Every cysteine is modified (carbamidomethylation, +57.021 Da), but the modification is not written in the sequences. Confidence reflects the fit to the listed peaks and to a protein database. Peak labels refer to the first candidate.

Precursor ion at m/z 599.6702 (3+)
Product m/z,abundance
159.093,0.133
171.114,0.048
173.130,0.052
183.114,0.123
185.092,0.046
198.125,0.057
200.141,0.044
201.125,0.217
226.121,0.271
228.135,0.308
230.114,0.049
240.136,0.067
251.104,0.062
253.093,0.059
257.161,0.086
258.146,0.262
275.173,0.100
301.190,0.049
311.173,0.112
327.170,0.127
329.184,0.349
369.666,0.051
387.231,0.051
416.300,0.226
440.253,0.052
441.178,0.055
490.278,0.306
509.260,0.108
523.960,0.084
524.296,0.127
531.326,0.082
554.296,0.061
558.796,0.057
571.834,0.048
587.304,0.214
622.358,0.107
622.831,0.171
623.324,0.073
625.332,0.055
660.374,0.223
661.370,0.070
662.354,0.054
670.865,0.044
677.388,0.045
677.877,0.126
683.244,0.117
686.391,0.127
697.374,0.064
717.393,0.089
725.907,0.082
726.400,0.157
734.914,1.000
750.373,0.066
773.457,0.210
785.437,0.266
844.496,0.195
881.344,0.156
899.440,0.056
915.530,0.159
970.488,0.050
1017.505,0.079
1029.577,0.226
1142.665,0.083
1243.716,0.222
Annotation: 416.300: y3 +LRK, 531.326: y4 +D, 660.374: y5 +E, 773.457: y6 +I, 387.231: y6++, 844.496: y7 +A, 915.530: y8 +A, 1029.577: y9 +N, 1142.665: y10 +L, 571.834: y10++, 1243.716: y11 +T, 622.358: y11++, 686.391: y12++ +Q, 734.914: y13++ +P, 785.437: y14++ +T, 523.960: y14+++, 228.135: b3 +AGV, 329.184: b4 +T, 554.296: b6 +PQ, 257.161: y4-H2O++, 677.388: y12-H2O++, 677.877: y12-NH3++, 725.907: y13-H2O++, 726.400: y13-NH3++, 311.173: b4-H2O, 200.141: a3, 301.190: a4, 173.130: internal VT-CO, 183.114: internal VT-H2O, 198.125: internal PQ-CO, 201.125: internal VT, 226.121: internal PQ, 230.114: internal QT, 240.136: internal GVT-H2O, 258.146: internal GVT, 327.170: internal TPQ, 440.253: internal PQTL, 625.332: internal PQTLNA, 524.296: y14+++ isotope
Hits:
  AGVTPQTLNAAIEDLRK - 99%
Molecular formula: C77H133N23O26; Calculated mass: 1795.9792 Da; Precursor neutral mass: 1795.989 Da; Residues whose order the peaks leave open: A1-V3, L15-K17

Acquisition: The study's record names Methylocystis rosea SV97 and Methylocapsa palsarum. Experimental condition: strain: MG08; material: cells from filter culture. Peptides were generated by digestion with trypsin. Instrument: Orbitrap Exploris 480, HCD.